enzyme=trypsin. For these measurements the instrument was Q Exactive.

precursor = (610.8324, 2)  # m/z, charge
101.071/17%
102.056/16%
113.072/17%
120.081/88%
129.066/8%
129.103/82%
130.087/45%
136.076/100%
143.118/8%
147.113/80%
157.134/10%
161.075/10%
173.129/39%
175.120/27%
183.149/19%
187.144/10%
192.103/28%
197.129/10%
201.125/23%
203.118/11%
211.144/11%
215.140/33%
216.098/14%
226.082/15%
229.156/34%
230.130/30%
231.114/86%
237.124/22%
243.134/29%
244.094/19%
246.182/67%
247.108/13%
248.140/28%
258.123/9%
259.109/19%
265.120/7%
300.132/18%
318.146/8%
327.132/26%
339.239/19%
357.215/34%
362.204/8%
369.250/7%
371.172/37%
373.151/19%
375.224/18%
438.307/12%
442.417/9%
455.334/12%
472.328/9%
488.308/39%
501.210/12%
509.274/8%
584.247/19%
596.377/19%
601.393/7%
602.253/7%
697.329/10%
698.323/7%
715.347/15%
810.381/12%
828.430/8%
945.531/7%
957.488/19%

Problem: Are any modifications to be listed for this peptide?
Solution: No, none.

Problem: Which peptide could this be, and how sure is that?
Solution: QFNETILEVK [0.99]

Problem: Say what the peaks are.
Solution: 101.071 -> a1 | 102.056 -> Imm-E | 120.081 -> Imm-F | 129.103 -> y1-H2O | 130.087 -> y1-NH3 | 147.113 -> y1 | 229.156 -> y2-NH3 | 246.182 -> y2 | 248.140 -> a2 | 258.123 -> b2-H2O | 259.109 -> b2-NH3 | 357.215 -> y3-H2O | 373.151 -> b3-NH3 | 375.224 -> y3 | 488.308 -> y4 | 501.210 -> b4-H2O | 601.393 -> y5 | 602.253 -> b5-H2O | 715.347 -> b6-H2O | 828.430 -> b7-H2O | 945.531 -> y8

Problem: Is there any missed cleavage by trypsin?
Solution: Zero missed sites.

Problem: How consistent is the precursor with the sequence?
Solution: Since the calculated m/z is 610.8297, the error works out to +4.4 ppm.